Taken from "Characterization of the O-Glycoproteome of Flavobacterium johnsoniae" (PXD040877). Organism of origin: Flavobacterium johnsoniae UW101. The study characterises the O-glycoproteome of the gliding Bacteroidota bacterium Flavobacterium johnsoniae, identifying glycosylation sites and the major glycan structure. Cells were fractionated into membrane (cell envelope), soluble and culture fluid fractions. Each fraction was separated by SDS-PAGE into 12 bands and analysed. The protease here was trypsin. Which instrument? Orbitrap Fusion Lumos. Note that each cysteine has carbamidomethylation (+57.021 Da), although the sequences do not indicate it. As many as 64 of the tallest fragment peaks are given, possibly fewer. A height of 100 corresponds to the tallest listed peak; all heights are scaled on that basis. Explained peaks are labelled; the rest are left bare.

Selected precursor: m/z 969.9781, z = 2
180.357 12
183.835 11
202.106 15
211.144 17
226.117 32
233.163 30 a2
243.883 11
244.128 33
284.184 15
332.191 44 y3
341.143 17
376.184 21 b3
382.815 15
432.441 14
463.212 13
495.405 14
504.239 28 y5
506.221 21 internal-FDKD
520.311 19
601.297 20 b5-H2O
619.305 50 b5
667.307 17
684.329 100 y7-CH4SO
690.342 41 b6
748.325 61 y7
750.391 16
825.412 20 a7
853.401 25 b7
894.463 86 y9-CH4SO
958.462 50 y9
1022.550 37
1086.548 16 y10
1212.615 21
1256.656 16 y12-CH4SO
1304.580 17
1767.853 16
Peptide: LFDKDAYKPLPM[Oxidation]GDGQK, 99%
Formula: C87H135N21O27S | Calculated mass: 1937.9557 Da | Error: -7.2 ppm | Taxon: Flavobacterium johnsoniae | Observed mass: 1937.942 Da | Residues the ladder does not order: L1-D3, K4-D5, P9-L10, P11-M12, G13-D14, G15-K17